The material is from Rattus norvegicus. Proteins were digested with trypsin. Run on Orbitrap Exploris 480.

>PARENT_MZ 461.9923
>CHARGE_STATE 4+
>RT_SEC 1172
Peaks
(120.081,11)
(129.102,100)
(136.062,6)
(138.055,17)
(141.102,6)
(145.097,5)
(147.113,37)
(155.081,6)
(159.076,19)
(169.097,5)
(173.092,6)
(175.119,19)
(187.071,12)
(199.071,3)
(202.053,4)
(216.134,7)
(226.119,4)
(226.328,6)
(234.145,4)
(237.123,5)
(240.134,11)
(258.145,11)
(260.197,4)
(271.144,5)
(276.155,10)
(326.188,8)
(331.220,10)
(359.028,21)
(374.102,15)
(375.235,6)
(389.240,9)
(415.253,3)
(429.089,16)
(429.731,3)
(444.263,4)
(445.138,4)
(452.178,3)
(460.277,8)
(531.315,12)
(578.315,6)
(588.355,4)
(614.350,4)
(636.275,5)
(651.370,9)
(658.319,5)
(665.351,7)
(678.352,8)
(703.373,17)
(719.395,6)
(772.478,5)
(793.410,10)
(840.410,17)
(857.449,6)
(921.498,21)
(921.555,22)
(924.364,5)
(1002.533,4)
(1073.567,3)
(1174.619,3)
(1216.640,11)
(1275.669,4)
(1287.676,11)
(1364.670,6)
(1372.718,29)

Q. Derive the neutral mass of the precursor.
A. 1843.940 Da. Working: subtract the proton mass 1.00728 from the m/z, then multiply by 4.

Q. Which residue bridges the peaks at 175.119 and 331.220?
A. The residue mass of arginine (R) is 156.101, which matches the gap of 156.101.

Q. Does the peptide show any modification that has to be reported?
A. Yes, this peptide carries deamidation on N11.

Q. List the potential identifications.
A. GEASKPTTADN[Deamidated]KVVDRR - 98%

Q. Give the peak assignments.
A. 175.119 (y1) | 331.220 (y2) | 772.478 (y6) | 1002.533 (y8) | 1073.567 (y9) | 1174.619 (y10) | 1275.669 (y11) | 1372.718 (y12) | 187.071 (b2) | 237.123 (b5(2+)) | 678.352 (y12-NH3(2+)) | 159.076 (a2)

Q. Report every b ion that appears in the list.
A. b2 and b5.

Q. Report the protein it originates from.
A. Microtubule-associated protein 6 (Map6, Q63560), residues 517 to 533.

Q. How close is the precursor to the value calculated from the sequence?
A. The mass error is +0.7 ppm, as the calculated m/z is 461.9920.

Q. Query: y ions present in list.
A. y1, y2, y6, y8, y9, y10, y11 and y12.